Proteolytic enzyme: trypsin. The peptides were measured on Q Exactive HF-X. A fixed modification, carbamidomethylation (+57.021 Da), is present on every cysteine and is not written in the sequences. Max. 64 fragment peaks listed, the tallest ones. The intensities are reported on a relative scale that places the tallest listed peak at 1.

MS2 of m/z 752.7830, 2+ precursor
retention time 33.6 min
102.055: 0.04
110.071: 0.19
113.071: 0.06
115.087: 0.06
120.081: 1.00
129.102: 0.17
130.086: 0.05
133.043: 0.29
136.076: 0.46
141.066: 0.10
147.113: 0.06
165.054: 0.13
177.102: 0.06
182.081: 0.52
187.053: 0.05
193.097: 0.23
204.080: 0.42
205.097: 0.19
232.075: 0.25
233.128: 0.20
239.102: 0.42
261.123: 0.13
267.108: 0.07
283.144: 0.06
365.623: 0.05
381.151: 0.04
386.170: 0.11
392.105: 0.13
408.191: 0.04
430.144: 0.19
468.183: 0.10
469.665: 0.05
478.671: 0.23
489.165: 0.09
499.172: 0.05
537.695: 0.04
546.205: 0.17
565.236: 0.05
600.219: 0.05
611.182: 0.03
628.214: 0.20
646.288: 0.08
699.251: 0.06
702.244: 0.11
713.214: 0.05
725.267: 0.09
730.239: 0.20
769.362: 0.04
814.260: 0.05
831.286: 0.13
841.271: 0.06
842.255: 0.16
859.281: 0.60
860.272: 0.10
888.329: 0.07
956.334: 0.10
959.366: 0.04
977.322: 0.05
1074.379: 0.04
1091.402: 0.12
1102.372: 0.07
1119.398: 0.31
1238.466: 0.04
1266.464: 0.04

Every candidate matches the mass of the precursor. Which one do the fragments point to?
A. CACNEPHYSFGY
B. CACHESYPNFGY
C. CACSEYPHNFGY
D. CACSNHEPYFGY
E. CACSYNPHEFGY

D
A count of matched b and y ions gives 7 for A, 7 for B, 7 for C, 14 for D and 7 for E.

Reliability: almost certain, 99%
Explained peaks: 182.081 = y1+; 239.102 = y2+; 386.170 = y3+; 646.288 = y5+; 232.075 = b2+; 392.105 = b3+; 730.239 = b6+; 365.623 = b6++; 859.281 = b7+; 430.144 = b7++; 956.334 = b8+; 478.671 = b8++; 1119.398 = b9+; 1266.464 = b10+; 713.214 = b6-NH3+; 841.271 = b7-H2O+; 842.255 = b7-NH3+; 469.665 = b8-H2O++; 1102.372 = b9-NH3+; 133.043 = a1+; 204.080 = a2+; 702.244 = a6+; 831.286 = a7+; 1091.402 = a9+; 1238.466 = a10+; 177.102 = FG-CO internal; 205.097 = FG internal; 233.128 = PY-CO internal; 261.123 = PY internal; 267.108 = HE internal; 381.151 = NHE internal; 408.191 = PYF internal; 468.183 = SNHE internal; 499.172 = CSNH internal; 102.055 = imm E; 110.071 = imm H; 120.081 = imm F; 136.076 = imm Y